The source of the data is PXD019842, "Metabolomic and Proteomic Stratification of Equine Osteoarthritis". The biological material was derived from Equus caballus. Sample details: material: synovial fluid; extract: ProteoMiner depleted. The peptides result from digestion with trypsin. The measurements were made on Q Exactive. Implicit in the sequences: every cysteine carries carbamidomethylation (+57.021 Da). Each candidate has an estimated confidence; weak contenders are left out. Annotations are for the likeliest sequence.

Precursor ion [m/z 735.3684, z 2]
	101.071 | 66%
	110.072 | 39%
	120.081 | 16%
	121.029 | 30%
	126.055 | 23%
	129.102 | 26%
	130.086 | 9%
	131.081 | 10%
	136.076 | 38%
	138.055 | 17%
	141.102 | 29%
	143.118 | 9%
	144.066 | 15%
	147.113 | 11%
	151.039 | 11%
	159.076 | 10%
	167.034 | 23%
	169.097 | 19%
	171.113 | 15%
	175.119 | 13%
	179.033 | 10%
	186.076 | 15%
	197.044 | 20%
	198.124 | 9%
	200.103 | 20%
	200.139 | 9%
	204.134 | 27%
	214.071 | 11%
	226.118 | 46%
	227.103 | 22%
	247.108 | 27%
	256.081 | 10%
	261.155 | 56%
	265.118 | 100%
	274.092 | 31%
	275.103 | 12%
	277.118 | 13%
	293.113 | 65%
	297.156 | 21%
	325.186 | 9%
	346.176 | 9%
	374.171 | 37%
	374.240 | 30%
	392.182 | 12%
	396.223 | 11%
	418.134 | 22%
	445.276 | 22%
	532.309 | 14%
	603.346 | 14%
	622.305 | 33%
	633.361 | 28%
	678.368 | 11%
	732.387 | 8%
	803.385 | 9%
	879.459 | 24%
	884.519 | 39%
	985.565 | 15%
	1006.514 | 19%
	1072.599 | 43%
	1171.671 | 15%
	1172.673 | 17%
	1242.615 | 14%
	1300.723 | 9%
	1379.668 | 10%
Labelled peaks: none made
ID: none found
Measured neutral mass: 1468.722 Da